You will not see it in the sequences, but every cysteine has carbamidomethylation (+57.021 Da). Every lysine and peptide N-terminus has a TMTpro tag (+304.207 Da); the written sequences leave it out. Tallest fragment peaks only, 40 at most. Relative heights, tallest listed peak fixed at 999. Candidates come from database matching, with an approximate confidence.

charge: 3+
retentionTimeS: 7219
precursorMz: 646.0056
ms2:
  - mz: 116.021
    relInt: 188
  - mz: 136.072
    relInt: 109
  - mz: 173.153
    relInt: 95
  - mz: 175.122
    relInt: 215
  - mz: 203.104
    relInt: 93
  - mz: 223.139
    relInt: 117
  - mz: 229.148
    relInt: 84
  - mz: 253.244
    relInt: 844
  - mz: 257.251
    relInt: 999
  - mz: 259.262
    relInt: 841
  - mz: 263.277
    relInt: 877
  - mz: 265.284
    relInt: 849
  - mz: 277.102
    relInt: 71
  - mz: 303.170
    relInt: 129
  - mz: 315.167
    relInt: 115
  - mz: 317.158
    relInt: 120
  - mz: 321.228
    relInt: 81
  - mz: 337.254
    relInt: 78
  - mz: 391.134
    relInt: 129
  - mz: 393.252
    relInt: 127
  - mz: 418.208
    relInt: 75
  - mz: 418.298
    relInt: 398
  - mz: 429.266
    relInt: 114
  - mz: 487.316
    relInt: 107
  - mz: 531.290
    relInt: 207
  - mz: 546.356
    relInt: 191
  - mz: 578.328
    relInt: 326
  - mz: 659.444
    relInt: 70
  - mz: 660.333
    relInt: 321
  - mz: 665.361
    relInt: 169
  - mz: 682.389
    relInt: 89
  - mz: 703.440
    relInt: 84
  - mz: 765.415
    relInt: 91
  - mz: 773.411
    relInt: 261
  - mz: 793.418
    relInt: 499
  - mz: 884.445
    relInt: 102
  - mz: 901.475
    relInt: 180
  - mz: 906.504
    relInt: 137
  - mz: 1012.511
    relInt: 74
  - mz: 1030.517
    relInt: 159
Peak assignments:
175.122: y(1) +R
418.208: y(3) +EN
531.290: y(4) +L
660.333: y(5) +E
773.411: y(6) +L
901.475: y(7) +Q
1030.517: y(8) +E
418.298: b(1) +L
578.328: b(2) +C
665.361: b(3) +S
793.418: b(4) +Q
906.504: b(5) +L
884.445: y(7)-17
1012.511: y(8)-18
Top candidate: LCSQLEQLELENR
Probability correct: 99%
Alternatives: none close
Modifications: only the fixed ones
Formula: C75[13C]7H139N21[15N]2O28S
Theoretical neutral mass: 1935.0056 Da
Precursor error: -5.5 ppm
Explained intensity: 32%
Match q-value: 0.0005
Neutral mass: 1934.995 Da
Residues the ladder does not order: E11-N12

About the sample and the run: Sample organism: Cricetulus griseus. The sample: run type: fraction series; strain: CHO-K1 GS; material: cells; extract: tryptic peptides, high pH reversed-phase fraction; fraction: fraction 2. Enzyme used for proteolysis: trypsin. Run on timsTOF Pro.